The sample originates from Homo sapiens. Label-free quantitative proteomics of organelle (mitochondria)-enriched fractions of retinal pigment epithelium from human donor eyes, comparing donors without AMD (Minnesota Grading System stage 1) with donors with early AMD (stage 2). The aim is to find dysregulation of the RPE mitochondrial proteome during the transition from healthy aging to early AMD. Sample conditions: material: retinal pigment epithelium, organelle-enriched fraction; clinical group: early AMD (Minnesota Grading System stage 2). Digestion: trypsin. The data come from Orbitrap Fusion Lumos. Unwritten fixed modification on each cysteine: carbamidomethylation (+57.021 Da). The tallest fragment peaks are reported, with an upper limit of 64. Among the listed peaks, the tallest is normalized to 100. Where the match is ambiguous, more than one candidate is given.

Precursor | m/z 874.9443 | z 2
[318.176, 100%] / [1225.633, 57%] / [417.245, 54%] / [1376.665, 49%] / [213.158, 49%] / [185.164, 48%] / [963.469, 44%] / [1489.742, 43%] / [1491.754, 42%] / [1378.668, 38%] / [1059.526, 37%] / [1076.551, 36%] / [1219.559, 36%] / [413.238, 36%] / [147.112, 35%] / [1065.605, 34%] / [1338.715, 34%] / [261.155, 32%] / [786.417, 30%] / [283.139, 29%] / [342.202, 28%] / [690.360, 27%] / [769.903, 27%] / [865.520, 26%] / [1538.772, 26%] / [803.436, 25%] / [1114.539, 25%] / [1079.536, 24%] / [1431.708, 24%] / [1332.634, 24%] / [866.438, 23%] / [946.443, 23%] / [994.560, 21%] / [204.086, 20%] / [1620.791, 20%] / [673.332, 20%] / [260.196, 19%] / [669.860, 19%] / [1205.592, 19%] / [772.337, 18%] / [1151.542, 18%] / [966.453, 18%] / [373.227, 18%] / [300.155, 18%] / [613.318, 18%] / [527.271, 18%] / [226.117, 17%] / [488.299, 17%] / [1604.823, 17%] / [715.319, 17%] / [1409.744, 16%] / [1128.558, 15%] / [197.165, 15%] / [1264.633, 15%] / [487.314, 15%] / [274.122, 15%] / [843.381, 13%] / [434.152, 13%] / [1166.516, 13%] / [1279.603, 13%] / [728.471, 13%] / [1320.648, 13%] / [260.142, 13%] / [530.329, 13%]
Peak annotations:
ion	m/z
y1	147.112
internal-IV-28	185.164
internal-IV	213.158
b2	260.142
y2	261.155
internal-IC	274.122
y3	318.176
b3	373.227
y4	417.245
internal-CLC	434.152
y5	530.329
b6	673.332
y6	690.360
b7	786.417
y7	803.436
precursor-17^2	866.438
b8	946.443
y8	963.469
b9	1059.526
y9	1076.551
y10	1205.592
b10	1219.559
b11	1332.634
y12	1376.665
b12	1431.708
y13	1489.742
y14	1620.791
Peptide call: KMLGNEICLCIVGNK
Estimated probability: 99%
Modified residues: only the fixed ones
Molecular formula: C73H129N21O22S3
Calculated mass: 1747.8783 Da
Precursor error: -2.4 ppm
Bond coverage: 13 of 14
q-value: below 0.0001
Protein's organism: Homo sapiens
Observed mass: 1747.874 Da